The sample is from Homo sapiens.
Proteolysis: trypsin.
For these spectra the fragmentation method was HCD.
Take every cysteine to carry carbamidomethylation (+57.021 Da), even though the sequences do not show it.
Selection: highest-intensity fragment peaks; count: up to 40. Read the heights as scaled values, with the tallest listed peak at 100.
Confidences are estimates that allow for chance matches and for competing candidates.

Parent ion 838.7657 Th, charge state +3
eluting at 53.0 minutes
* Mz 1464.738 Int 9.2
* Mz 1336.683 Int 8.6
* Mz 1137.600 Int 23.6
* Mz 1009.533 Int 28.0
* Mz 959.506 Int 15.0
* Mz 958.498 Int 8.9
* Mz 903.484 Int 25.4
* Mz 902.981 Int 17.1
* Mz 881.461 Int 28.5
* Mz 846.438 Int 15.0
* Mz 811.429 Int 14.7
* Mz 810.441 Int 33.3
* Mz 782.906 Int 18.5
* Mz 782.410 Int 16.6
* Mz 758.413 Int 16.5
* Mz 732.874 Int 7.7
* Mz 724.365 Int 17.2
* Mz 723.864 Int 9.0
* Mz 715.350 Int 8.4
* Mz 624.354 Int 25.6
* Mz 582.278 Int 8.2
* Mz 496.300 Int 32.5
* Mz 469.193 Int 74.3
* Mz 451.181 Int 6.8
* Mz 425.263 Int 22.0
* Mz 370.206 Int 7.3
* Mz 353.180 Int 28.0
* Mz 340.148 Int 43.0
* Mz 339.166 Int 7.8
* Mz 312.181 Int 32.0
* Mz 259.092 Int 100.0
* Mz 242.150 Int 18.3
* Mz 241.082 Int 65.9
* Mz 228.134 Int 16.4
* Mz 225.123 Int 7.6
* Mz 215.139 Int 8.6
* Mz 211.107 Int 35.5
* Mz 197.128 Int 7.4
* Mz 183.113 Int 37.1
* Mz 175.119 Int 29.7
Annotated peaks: y1 (175.119), a2 (183.113), b2 (211.107), internal QV (228.134), internal EE-H2O (241.082), internal LQ (242.150), internal EE (259.092), y2 (312.181), b3 (340.148), internal QLQ (370.206), y3 (425.263), b4-H2O (451.181), b4 (469.193), y4 (496.300), b5 (582.278), y5 (624.354), y12-NH3++ (724.365), y12++ (732.874), y13++ (782.410), y13++ isotope (782.906), y6 (810.441), y14++ (846.438), y7 (881.461), y15++ (902.981), y15++ isotope (903.484), y16-NH3++ (958.498), y8 (1009.533), y9 (1137.600), y11 (1336.683), y12 (1464.738)
Potential peptides:
- (pyro)-QVEELQLQVQAQQQAWQALHR: 99%
Modified residues: cyclisation to pyroglutamate on the N-terminus
Formula: C110H172N34O34
Share of listed intensity explained: 87%
Protein's organism: Homo sapiens